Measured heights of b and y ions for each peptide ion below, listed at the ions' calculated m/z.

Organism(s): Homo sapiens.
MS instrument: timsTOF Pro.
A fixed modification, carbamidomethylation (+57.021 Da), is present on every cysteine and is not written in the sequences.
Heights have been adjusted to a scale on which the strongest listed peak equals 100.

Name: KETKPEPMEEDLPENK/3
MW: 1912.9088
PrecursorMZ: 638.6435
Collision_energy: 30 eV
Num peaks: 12
261.156 52 y2
487.251 44 y4
487.287 68 b4
600.335 48 y5
657.798 100 b11++
713.383 76 b6
715.362 28 y6
827.387 18 b14++
844.405 51 y7
893.414 58 y15++
973.447 24 y8
1201.541 49 y10

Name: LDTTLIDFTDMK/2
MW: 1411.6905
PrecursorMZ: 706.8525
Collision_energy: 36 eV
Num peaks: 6
393.180 22 y3
756.323 40 y6
869.407 17 y7
982.491 37 y8
1083.539 24 y9
1184.587 100 y10

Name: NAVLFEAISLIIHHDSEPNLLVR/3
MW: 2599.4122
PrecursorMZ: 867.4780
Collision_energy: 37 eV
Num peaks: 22
285.156 66 b3
398.240 73 b4
545.308 56 b5
658.839 90 y11++
711.451 43 y6
715.381 16 y12++
745.388 60 b7
771.923 100 y13++
858.472 62 b8
871.981 83 y15++
927.526 39 y8
928.523 87 y16++
945.504 41 b9
964.042 48 y17++
1028.563 45 y18++
1102.097 56 y19++
1107.581 64 b20++
1158.639 56 y20++
1171.672 29 b11
1179.612 47 y10
1208.173 6 y21++
1316.671 19 y11

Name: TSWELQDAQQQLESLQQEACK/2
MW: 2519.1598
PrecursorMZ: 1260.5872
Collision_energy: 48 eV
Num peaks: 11
378.181 57 y3
635.282 57 y5
745.352 68 b6
763.340 69 y6
876.424 40 y7
931.416 100 b8
1059.474 56 b9
1092.499 52 y9
1187.533 23 b10
1333.642 62 y11
1428.675 34 b12

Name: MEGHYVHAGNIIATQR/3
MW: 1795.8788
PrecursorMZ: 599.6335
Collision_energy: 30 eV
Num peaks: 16
303.178 18 y2
404.225 36 y3
475.262 100 y4
540.799 58 y10++
548.735 73 b10++
588.346 66 y5
605.277 67 b11++
618.234 41 b5
701.430 46 y6
717.302 25 b6
815.473 57 y7
833.426 53 y15++
854.361 6 b7
872.495 18 y8
943.532 28 y9
1179.659 9 y11